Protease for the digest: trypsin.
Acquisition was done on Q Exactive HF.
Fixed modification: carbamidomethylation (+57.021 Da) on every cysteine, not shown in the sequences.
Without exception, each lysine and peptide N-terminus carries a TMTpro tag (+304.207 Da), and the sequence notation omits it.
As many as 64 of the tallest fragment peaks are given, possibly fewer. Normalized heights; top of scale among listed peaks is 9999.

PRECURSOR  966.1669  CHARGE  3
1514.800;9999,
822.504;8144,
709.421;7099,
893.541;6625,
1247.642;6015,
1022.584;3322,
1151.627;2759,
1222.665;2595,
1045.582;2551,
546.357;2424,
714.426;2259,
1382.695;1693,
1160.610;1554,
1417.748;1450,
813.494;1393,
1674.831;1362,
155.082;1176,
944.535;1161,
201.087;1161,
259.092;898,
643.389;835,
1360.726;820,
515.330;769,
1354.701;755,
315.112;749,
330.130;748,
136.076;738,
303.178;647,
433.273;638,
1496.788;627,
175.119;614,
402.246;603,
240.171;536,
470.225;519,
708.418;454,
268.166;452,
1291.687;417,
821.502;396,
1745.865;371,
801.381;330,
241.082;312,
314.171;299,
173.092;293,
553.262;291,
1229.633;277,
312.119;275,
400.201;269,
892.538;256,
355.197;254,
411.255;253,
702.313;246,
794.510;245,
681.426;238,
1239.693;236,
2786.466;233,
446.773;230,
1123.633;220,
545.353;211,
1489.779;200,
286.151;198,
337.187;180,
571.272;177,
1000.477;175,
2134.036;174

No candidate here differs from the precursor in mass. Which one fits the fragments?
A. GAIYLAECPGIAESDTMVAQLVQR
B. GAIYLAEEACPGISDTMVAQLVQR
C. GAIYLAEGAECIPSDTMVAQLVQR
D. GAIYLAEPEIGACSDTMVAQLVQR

Pick B, GAIYLAEEACPGISDTMVAQLVQR.

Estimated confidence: high, 99%
Assignments: {"Y immonium": 136.076, "internal PG": 155.082, "internal AE-CO": 173.092, "y1": 175.119, "internal AE": 201.087, "internal EE-H2O": 241.082, "internal EE": 259.092, "internal PGI": 268.166, "y2-NH3": 286.151, "y2": 303.178, "internal AEE-H2O": 312.119, "internal LAE": 314.171, "internal CPG": 315.112, "internal AEE": 330.130, "internal PGIS": 355.197, "y3": 402.246, "b2": 433.273, "internal PGISD": 470.225, "y4": 515.330, "b3": 546.357, "internal PGISDT": 571.272, "y5": 643.389, "a4": 681.426, "b4": 709.421, "y6": 714.426, "a5": 794.510, "y7": 813.494, "b5": 822.504, "b6": 893.541, "y8": 944.535, "b7": 1022.584, "y9": 1045.582, "a8": 1123.633, "b8": 1151.627, "y10": 1160.610, "b9": 1222.665, "y11-H2O": 1229.633, "y11": 1247.642, "a10": 1354.701, "y12": 1360.726, "b10": 1382.695, "y13": 1417.748, "y14-H2O": 1496.788, "y14": 1514.800, "y15": 1674.831, "y16": 1745.865}